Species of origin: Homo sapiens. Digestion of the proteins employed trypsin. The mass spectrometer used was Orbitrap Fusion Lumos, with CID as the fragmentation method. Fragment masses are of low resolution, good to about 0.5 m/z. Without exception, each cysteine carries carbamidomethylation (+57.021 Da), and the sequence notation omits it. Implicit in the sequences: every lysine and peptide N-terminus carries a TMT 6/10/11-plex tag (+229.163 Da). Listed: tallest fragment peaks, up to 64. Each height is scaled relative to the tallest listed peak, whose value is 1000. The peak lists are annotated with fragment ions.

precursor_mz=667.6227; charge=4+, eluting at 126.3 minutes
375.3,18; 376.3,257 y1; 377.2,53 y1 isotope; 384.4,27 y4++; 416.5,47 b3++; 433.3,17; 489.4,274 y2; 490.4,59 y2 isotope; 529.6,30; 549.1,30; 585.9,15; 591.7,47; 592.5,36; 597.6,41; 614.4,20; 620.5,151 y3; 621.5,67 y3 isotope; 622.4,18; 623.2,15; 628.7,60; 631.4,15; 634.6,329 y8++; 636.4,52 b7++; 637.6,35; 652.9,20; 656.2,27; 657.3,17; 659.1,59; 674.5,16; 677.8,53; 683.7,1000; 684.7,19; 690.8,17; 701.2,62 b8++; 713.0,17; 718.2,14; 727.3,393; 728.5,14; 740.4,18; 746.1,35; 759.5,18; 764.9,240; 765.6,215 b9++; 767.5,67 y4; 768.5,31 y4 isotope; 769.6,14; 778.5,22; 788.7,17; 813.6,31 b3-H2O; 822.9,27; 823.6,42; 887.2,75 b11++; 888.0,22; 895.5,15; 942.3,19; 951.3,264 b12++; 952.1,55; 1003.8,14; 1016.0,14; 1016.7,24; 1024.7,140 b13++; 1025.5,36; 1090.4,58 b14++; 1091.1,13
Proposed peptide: MKIPETLEEDQQFMLK, confident
PTMs: only the fixed ones
Calculated monoisotopic mass: 2666.4632 Da
Mass error: -0.6 ppm
Explained intensity: 45%
Cleavages seen: 9 of 15
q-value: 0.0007
Protein's organism: Homo sapiens
Precursor neutral mass: 2666.462 Da